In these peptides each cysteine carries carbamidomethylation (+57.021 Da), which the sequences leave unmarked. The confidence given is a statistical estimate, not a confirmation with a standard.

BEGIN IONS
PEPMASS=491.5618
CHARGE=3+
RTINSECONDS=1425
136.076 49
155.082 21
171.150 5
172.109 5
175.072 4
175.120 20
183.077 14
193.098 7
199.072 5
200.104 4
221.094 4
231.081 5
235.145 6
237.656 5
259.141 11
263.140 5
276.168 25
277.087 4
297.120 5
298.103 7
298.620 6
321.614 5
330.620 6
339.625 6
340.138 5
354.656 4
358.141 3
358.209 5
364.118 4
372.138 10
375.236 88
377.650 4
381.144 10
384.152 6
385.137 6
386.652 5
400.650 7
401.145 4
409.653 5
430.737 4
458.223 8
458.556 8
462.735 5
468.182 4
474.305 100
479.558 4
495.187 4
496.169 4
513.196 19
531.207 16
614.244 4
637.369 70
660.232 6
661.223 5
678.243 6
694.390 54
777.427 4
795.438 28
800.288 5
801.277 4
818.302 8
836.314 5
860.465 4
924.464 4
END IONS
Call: QADSEM(+15.99)TGYVVTR
Probability correct: 0.99
Error: +1.5 ppm | Backbone bonds with an ion: 9 of 12 | Source protein: Mitogen-activated protein kinase 12 (MAPK12, P53778) | Taxon: Homo sapiens | Observed mass: 1471.664 Da | Order taken from the database: Q1-A2, D3-E5
Peak annotations: immonium Y = 136.076 | a2 = 172.109 | y1 = 175.120 | b2-NH3 = 183.077 | internal-GY-CO = 193.098 | b2 = 200.104 | internal-GY = 221.094 | internal-YV-CO = 235.145 | y4++ = 237.656 | y2-NH3 = 259.141 | internal-YV = 263.140 | y2 = 276.168 | internal-EM(+15.99) = 277.087 | b3-H2O = 297.120 | b3-NH3 = 298.103 | y3-NH3 = 358.209 | internal-SEM(+15.99) = 364.118 | y3 = 375.236 | b4-H2O = 384.152 | b4-NH3 = 385.137 | y8-H2O++ = 462.735 | y4 = 474.305 | b5-H2O = 513.196 | b5 = 531.207 | b6-CH4SO = 614.244 | y5 = 637.369 | b6-H2O = 660.232 | b6 = 678.243 | y6 = 694.390 | y7-H2O = 777.427 | y7 = 795.438 | b8-H2O = 818.302 | b8 = 836.314 | y8-H2O = 924.464

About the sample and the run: Source organism: Homo sapiens. Protease for the digest: trypsin. The fragmentation method was HCD.